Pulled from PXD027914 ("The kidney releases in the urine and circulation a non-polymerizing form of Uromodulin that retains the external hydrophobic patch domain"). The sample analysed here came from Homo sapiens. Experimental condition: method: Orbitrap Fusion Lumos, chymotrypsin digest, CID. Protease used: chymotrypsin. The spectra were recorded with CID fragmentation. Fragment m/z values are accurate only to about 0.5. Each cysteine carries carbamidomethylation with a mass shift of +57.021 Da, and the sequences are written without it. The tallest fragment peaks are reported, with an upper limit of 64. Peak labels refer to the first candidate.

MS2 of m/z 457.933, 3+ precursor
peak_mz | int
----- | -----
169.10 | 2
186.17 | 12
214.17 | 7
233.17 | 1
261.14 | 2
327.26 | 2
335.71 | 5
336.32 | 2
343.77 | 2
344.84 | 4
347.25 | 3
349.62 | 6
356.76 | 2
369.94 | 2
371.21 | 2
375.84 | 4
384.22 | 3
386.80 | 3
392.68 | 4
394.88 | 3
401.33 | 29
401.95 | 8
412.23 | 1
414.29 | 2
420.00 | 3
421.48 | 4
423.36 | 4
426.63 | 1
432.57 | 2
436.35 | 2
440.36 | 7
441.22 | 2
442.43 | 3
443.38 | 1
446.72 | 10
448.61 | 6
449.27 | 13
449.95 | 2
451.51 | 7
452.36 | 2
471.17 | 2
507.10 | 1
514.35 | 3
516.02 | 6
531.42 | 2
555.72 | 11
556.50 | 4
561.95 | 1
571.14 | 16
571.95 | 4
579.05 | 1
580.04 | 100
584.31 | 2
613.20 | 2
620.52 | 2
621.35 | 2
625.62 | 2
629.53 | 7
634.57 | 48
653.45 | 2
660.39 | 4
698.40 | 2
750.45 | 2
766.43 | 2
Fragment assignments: y3 = 347.25, y5 = 531.42, y6 = 660.39, y7^2 = 394.88, y8^2 = 451.51, y9^2 = 516.02, y10^2 = 580.04, y11^2 = 629.53, b2 = 214.17, b4 = 471.17, b5 = 584.31, b6^2 = 356.76, a2 = 186.17, y10-18^2 or y10-17^2 = 571.14
Candidate sequences:
1. NVQELKEAIKSL [high]
Molecular formula: C60H106N16O20 | Calculated mass: 1370.7769 Da | Explained intensity: 43% | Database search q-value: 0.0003 | Protein's organism: Homo sapiens | Peptide ends: one end was not made by the enzyme | Residues the ladder does not order: A8-I9, K10-L12